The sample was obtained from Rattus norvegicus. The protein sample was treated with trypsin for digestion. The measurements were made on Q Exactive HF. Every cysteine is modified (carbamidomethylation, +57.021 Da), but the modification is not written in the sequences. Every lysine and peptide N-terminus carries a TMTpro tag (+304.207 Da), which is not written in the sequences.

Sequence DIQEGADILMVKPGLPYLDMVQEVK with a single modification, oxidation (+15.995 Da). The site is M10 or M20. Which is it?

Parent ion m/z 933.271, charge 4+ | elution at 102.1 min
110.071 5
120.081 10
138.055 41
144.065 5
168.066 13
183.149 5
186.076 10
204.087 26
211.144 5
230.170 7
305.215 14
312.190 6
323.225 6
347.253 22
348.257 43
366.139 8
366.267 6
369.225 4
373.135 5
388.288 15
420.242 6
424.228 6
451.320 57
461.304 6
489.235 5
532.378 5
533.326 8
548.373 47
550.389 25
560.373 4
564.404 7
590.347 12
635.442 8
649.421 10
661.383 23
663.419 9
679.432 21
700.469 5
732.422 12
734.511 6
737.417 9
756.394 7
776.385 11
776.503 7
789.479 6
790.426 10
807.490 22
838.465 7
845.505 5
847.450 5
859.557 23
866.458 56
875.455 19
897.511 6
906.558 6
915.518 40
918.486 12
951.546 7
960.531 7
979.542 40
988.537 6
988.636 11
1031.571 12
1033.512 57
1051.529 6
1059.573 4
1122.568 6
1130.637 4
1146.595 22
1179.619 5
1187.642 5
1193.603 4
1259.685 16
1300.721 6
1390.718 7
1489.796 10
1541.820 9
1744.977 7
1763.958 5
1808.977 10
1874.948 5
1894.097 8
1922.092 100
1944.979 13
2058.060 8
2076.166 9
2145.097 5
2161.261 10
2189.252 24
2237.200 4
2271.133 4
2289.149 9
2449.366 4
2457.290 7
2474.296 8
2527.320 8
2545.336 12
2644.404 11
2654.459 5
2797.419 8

ion(s): y13 at 1808.977, b12 at 1922.092 and b15 at 2189.252 | fits: M20 | does not fit: M10. The modified residue is M20: DIQEGADILMVKPGLPYLDM[Oxidation]VQEVK.

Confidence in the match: 0.99
Marked peaks:
  305.215 tag ion
  373.135 internal-EGAD
  420.242 b1
  451.320 y1
  489.235 internal-PYLD
  532.378 y2-H2O
  533.326 b2
  550.389 y2
  661.383 b3
  663.419 internal-MVK
  679.432 y3
  700.469 internal-KPGL
  776.503 internal-LMVK
  789.479 y4-H2O
  790.426 b4
  807.490 y4
  847.450 b5
  906.558 y5
  918.486 b6
  1033.512 b7
  1146.595 b8
  1259.685 b9
  1390.718 b10
  1489.796 b11
  1541.820 y10
  1744.977 y13-CH4SO
  1808.977 y13
  1894.097 a12
  1922.092 b12
  2076.166 b14
  2161.261 a15
  2189.252 b15
  2449.366 b17